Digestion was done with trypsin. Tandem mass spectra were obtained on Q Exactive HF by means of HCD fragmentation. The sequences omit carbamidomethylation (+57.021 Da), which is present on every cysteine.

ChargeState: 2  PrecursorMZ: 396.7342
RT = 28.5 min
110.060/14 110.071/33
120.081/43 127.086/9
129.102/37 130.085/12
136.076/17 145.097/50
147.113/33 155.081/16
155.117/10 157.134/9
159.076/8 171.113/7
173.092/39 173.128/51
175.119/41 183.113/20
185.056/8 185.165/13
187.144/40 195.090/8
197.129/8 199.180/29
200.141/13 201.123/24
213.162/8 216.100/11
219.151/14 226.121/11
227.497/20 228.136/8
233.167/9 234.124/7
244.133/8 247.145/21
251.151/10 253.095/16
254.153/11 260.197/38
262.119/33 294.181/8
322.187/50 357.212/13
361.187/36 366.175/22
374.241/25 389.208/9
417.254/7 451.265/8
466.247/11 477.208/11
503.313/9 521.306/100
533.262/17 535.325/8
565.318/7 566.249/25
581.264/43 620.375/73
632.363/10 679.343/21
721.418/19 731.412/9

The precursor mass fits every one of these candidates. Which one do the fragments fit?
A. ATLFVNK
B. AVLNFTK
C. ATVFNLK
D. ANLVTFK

Final answer: C, ATVFNLK. How many b and y ions match? 5 for A, 3 for B, 8 for C and 3 for D.

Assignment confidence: very high, 99%
Ion assignments:
521.306: y4
620.375: y5
145.097: a2
120.081: imm. F
173.092: b2
260.197: y2
129.102: y1-H2O
361.187: internal VFN
147.113: y1
374.241: y3
721.418: y6
533.262: b5
155.081: b2-H2O
357.212: y3-NH3
130.085: y1-NH3
254.153: b3-H2O